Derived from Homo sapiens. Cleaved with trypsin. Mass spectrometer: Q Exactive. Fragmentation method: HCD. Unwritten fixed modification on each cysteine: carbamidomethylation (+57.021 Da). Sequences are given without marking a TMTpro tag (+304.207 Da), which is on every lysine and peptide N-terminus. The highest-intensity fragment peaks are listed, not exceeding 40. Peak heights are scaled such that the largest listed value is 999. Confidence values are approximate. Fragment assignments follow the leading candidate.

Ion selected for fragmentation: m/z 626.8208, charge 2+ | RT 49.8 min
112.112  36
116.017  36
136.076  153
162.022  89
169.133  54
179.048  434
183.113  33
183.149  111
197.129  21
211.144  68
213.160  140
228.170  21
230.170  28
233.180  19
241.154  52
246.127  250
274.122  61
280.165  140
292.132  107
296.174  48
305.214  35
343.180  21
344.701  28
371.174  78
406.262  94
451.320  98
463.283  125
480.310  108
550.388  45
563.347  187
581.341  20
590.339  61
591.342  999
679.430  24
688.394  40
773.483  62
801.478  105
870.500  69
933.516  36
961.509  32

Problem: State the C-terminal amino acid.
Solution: Cysteine, C.

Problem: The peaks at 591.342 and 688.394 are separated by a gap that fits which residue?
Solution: Observed difference: 97.052. Matching residue: proline (P). Residue mass: 97.053.

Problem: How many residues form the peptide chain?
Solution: Residues: 8.

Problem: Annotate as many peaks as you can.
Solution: 179.048 is y1; 292.132 is y2; 406.262 is b1; 463.283 is b2; 591.342 is b3; 688.394 is b4; 801.478 is b5; 961.509 is b6; 274.122 is y2-H2O; 563.347 is a3; 773.483 is a5; 933.516 is a6; 183.149 is internal-PL-CO; 211.144 is internal-PL; 371.174 is internal-PLC; 305.214 is tag ion

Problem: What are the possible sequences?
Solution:
  TGQPLCIC, probability 99%

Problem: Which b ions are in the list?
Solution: b1, b2, b3, b4, b5 and b6.